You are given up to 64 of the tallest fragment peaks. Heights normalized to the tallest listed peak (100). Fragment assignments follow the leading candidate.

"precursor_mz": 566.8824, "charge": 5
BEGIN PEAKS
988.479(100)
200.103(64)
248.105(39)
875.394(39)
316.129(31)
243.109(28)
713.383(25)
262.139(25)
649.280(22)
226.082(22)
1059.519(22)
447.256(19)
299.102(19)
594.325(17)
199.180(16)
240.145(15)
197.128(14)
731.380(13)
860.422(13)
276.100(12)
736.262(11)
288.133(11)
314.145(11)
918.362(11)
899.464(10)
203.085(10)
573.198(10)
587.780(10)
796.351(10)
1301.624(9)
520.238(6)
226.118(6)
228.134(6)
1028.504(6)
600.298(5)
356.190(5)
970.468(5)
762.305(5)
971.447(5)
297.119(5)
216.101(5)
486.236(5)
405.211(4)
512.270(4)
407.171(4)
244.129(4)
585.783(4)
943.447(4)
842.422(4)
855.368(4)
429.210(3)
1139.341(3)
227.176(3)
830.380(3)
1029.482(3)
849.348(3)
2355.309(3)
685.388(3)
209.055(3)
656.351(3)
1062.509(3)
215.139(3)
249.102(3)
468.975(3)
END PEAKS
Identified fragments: 199.180 = internal LI-CO, 200.103 = internal QA, 227.176 = internal LI, 228.134 = internal LN, 243.109 = internal NQ, 244.129 = y2-H2O, 248.105 = a2, 262.139 = y2, 276.100 = b2, 288.133 = internal WE-CO, 314.145 = internal NQA, 316.129 = internal WE, 356.190 = internal LNQ, 429.210 = internal IWE, 447.256 = y4, 585.783 = y10-NH3 2+, 587.780 = b10 2+, 594.325 = y5, 731.380 = y6, 762.305 = b7, 842.422 = y7-H2O, 860.422 = y7, 875.394 = b8, 970.468 = b9-H2O, 971.447 = b9-NH3, 988.479 = b9, 1059.519 = y9, 1301.624 = y11
Peptide candidates:
#1 (cam)-SMGGKEDLIWELLNQAQEHFGKDK (prob. 45%)
#2 SMGGK(cam)EDLIWELLNQAQEHFGKDK (prob. 10%)
#3 SMGGKE(cam)DLIWELLNQAQEHFGKDK (prob. 5%)
#4 SMGGKED(cam)LIWELLNQAQEHFGKDK (prob. 5%)
#5 something unlisted (prob. 35%)
The peaks do not settle the modification site.

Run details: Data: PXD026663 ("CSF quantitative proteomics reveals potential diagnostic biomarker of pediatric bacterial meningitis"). Sample from Homo sapiens. The sample: material: cerebrospinal fluid. Protease for the digest: trypsin. Instrument: Q Exactive. Fragment peaks have been charge-reduced to 1+ wherever their charge could be determined.